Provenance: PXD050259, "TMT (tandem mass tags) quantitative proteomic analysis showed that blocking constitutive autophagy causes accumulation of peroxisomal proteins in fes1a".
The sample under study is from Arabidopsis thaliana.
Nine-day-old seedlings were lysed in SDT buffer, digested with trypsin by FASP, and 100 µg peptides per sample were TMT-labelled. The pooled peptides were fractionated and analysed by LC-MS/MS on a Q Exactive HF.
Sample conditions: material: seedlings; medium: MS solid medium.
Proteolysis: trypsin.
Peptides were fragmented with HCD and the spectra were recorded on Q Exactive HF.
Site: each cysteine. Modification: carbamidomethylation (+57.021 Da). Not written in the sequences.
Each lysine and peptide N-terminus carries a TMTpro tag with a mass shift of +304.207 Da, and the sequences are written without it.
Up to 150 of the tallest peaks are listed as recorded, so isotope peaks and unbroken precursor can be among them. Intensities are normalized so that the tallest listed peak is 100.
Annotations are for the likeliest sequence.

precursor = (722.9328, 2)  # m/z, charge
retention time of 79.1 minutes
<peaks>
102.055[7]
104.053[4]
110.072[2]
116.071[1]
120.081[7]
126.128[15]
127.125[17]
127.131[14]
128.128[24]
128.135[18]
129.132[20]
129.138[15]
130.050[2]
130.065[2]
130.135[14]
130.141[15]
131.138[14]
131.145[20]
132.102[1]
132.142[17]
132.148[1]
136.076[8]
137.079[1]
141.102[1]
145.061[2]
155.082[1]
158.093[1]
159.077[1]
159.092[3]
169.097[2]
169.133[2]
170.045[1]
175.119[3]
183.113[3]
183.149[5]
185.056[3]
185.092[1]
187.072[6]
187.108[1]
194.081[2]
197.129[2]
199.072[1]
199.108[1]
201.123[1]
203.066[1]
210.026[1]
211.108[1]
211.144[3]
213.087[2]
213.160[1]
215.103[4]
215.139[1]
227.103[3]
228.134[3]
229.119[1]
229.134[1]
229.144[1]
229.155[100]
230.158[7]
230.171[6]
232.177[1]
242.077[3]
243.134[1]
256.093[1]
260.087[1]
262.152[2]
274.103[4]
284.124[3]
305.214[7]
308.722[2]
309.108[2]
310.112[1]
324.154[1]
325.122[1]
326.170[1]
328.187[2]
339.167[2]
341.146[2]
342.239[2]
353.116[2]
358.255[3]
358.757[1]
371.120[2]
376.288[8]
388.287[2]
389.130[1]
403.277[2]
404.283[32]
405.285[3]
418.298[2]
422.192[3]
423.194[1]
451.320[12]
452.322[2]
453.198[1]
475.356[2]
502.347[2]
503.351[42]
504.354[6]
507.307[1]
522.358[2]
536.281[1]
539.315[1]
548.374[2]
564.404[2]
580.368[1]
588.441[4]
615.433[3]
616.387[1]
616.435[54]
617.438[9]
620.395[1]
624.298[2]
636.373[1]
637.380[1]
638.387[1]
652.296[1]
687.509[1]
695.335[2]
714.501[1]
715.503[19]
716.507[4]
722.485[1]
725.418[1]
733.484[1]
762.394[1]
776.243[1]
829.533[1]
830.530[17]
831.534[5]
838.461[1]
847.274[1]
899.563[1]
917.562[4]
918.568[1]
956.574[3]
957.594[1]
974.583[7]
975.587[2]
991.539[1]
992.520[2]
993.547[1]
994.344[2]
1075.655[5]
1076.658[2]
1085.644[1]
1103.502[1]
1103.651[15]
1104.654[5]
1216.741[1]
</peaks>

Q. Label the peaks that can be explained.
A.
- immonium E, 102.06
- tag reporter, 126.13
- tag reporter, 127.13
- tag reporter, 127.13
- tag reporter, 128.13
- tag reporter, 128.14
- tag reporter, 129.13
- tag reporter, 129.14
- tag reporter, 130.14
- tag reporter, 130.14
- tag reporter, 131.14
- tag reporter, 131.15
- tag reporter, 132.14
- tag reporter, 132.15
- int. SG, 145.06
- int. GE-CO, 159.08
- int. DS-H2O, 185.06
- int. GE, 187.07
- int. VD-CO, 187.11
- int. DS, 203.07
- y2-H2O, 211.14
- int. VI, 213.16
- int. VD, 215.10
- int. EL-CO, 215.14
- y2, 229.16
- y2 iso1, 230.16
- int. DSG-H2O, 242.08
- int. EL, 243.13
- int. SGE-H2O, 256.09
- int. DSG, 260.09
- int. SGE, 274.10
- whole tag, 305.21
- int. IVD, 328.19
- y3, 342.24
- a1, 376.29
- int. DSGE, 389.13
- b1, 404.28
- b1 iso1, 405.29
- a2, 475.36
- b2, 503.35
- b2 iso1, 504.35
- a3, 588.44
- b3, 616.44
- b3 iso1, 617.44
- a4, 687.51
- b4, 715.50
- b4 iso1, 716.51
- b5, 830.53
- b5 iso1, 831.53
- b6, 917.56
- b6 iso1, 918.57
- b7-H2O, 956.57
- b7, 974.58
- b7 iso1, 975.59

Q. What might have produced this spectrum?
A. VVIVDSGELPL [99%]

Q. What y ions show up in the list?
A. y2 and y3.

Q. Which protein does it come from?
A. Peptidyl-prolyl cis-trans isomerase CYP20-1 (CYP20-1, Q9SP02), residues 194 to 204.

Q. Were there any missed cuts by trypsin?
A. It has none.

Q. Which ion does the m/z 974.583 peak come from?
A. The peak at m/z 974.583 belongs to b7, i.e. the first 7 residues (VVIVDSG), charge 1+.